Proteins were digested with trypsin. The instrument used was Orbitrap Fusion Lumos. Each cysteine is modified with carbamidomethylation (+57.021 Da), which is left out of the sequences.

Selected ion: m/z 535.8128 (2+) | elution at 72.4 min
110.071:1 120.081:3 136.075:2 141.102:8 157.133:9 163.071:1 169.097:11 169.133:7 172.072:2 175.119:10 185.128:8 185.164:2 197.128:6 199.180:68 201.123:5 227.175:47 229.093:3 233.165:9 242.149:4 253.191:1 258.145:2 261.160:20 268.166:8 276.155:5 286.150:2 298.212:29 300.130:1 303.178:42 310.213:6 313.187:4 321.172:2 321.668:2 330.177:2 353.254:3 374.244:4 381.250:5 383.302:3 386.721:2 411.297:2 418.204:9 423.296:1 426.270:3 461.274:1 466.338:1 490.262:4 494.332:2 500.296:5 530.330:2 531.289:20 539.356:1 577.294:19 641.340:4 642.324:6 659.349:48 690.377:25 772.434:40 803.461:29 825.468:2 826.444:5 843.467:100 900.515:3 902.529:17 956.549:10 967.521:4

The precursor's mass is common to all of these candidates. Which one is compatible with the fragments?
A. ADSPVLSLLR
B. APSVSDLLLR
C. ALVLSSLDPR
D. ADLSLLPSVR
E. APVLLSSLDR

Answer: E

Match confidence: almost certain
Fragment ions: y7 (803.461), y6 (690.377), y5 (577.294), y8 (902.529), b2 (169.097), y1 (175.119), b3 (268.166), a2 (141.102), y9++ (500.296), b4 (381.250), y4 (490.262), a4 (353.254), b5 (494.332), a5 (466.338)
Probable second peptide in the scan: LLALQLDQR (2+), giving b2 (227.175), b3 (298.212), y2 (303.178), b4 (411.297), y3 (418.204), y4 (531.289), b5 (539.356), y5 (659.349), y6 (772.434), y7 (843.467), y8 (956.549)